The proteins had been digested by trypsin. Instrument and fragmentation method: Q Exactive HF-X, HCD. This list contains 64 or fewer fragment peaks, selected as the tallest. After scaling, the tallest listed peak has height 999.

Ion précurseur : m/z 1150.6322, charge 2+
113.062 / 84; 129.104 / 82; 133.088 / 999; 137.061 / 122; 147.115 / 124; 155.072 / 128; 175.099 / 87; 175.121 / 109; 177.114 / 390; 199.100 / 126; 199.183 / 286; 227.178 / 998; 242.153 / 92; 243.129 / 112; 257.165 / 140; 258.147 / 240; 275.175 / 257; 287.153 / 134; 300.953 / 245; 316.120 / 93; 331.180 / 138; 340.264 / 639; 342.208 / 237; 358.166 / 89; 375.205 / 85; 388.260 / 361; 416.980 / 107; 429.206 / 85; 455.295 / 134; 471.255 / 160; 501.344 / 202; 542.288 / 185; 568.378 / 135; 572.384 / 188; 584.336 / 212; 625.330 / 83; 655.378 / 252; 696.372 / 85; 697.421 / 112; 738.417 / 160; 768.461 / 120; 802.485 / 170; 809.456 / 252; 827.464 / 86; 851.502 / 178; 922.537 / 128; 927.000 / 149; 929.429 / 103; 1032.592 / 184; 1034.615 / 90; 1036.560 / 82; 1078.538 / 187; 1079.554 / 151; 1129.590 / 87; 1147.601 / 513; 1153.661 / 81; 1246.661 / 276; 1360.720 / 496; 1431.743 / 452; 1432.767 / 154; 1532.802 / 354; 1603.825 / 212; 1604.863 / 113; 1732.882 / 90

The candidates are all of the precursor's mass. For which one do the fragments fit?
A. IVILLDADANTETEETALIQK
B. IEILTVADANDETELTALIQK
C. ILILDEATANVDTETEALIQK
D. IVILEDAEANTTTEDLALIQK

ILILDEATANVDTETEALIQK, choice C. Matched b and y ions per candidate: 5 for A, 6 for B, 18 for C and 7 for D.

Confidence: firm, 99%
What each peak is: 147.115: y(1); 275.175: y(2); 388.260: y(3); 501.344: y(4); 572.384: y(5); 802.485: y(7); 1147.601: y(10); 1246.661: y(11); 1360.720: y(12); 1431.743: y(13); 1532.802: y(14); 1603.825: y(15); 1732.882: y(16); 227.178: b(2); 340.264: b(3); 568.378: b(5); 697.421: b(6); 768.461: b(7); 1153.661: b(11); 129.104: y(1)-18; 257.165: y(2)-18; 258.147: y(2)-17; 1129.590: y(10)-18; 851.502: b(8)-18; 922.537: b(9)-18; 199.183: a(2); 242.153: int. IQ; 316.120: int. DEA; 342.208: int. ILD; 358.166: int. LDE; 429.206: int. LDEA; 455.295: int. LILD; 471.255: int. ILDE